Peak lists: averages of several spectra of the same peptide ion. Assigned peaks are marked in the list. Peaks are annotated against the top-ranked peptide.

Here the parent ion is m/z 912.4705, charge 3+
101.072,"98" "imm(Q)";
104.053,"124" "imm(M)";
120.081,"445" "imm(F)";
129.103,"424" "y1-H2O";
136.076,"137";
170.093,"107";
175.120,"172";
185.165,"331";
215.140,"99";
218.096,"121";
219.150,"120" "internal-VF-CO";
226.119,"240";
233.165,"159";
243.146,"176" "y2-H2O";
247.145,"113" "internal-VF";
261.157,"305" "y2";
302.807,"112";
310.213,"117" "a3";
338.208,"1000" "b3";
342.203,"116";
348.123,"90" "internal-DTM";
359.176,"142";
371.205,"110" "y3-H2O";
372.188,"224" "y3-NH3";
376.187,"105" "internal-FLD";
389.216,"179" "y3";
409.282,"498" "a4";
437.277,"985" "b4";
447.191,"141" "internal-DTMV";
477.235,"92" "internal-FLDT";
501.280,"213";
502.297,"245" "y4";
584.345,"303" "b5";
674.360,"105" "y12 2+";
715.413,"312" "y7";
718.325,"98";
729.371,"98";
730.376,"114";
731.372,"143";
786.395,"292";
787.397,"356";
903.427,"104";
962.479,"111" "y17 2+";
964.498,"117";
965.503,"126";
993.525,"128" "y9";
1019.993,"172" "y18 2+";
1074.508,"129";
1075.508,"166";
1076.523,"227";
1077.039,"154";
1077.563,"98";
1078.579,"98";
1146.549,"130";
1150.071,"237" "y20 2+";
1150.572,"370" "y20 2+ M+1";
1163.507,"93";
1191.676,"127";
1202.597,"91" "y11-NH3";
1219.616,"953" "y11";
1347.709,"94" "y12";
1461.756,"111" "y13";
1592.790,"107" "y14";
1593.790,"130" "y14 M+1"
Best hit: Q(pyro)ILVFLDTMVMNKPEFMGGVIQNK [almost certain, 99%]
Modifications: cyclisation to pyroglutamate on Q1 | Molecular formula: C124H199N29O34S3 | Calculated monoisotopic mass: 2734.3896 Da | Residues the ladder does not order: Q1-L3, T8-V10, P14-E15, F16-M17, G18-V20, N23-K24

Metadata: The sample under study is from Escherichia coli. MS2 fragmentation method: HCD.